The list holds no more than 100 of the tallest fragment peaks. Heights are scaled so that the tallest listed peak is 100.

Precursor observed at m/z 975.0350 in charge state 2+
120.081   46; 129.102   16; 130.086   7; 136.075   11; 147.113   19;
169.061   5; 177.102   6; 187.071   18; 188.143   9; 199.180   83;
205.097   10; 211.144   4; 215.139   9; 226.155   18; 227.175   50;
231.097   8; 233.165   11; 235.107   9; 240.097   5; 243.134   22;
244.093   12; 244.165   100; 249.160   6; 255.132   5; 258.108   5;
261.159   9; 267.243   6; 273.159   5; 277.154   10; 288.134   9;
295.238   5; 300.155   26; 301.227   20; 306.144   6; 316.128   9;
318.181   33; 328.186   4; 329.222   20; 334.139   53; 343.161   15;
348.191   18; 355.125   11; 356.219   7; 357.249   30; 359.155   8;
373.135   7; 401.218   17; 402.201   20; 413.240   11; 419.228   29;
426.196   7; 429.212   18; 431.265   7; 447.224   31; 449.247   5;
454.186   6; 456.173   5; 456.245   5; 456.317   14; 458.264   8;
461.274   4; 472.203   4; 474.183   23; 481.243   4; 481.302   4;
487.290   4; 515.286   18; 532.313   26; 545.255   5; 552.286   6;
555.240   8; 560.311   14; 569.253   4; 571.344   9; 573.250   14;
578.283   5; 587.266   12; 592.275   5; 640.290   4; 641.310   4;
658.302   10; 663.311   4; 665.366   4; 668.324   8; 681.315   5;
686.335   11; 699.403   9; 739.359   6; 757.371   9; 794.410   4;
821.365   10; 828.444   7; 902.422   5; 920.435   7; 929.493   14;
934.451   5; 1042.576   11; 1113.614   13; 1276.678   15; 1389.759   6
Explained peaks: 120.08 (imm. F), 129.10 (y1-H2O), 130.09 (y1-NH3), 136.08 (imm. Y), 147.11 (y1), 199.18 (a2), 226.16 (y2-H2O), 227.18 (b2), 244.17 (y2), 300.16 (internal-LEG), 316.13 (internal-EGF-H2O), 318.18 (internal-GFI), 328.19 (internal-DVL), 334.14 (internal-EGF), 343.16 (internal-QDV), 348.19 (internal-IYA), 355.13 (internal-EQD-H2O), 356.22 (b3), 357.25 (y3), 359.16 (internal-TEQ), 373.14 (internal-EQD), 413.24 (b4), 447.22 (internal-LEGF), 456.25 (y8-H2O^2), 456.32 (y4), 461.27 (internal-IYAL), 472.20 (internal-EQDV), 474.18 (internal-TEQD), 481.24 (internal-GFIY), 532.31 (a5), 560.31 (b5), 571.34 (y5), 699.40 (y6), 828.44 (y7), 929.49 (y8), 1042.58 (y9), 1113.61 (y10), 1276.68 (y11), 1389.76 (y12)
Top hit: LLEGFIYALTEQDVLPK
Chance of being right: 0.99
Next best: n/a
PTMs: none
Formula: C92H145N19O27
Explained intensity: 60%
Backbone bonds with an ion: 15 of 16
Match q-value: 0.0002
Protein: UPF0033 domain-containing protein (TDE_0677, Q73PW8)
Location: 110-126
Measured neutral mass: 1948.055 Da
Stretches of unproven order: none

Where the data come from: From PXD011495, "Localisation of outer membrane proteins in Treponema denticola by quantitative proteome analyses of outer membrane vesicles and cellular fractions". The sample comes from Treponema denticola ATCC 35405. For digestion, trypsin was used. MS used: Q Exactive.